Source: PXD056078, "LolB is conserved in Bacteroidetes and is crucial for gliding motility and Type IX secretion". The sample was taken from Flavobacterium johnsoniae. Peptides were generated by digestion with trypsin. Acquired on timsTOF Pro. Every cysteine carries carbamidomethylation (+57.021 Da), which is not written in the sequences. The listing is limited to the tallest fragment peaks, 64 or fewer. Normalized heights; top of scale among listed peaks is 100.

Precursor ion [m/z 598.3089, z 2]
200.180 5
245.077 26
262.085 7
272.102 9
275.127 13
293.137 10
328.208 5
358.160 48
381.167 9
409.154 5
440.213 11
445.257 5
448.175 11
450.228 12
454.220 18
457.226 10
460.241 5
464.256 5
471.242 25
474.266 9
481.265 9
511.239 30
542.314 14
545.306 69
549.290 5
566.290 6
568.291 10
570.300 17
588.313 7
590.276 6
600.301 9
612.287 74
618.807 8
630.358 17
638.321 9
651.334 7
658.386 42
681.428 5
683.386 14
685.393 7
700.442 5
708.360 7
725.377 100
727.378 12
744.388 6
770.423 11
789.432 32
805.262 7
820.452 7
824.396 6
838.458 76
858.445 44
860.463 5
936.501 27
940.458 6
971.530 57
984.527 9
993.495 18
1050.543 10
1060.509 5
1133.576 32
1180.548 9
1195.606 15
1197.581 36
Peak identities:
293.14: y2
511.24: y4
612.29: y5
725.38: y6
838.46: y7
245.08: b2
358.16: b3
471.24: b4
275.13: y2-H2O
820.45: y7-H2O
1195.61: precursor
Peptide: DEILLTAFHH
Match probability: 0.99
Mods: none
Molecular formula: C55H82N14O16
Monoisotopic mass: 1194.6033 Da
Backbone bonds with an ion: 6 of 9
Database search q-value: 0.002
Cleavage: one end was not made by the enzyme
Order not fixed by the main ion series: D1-E2, A7-F8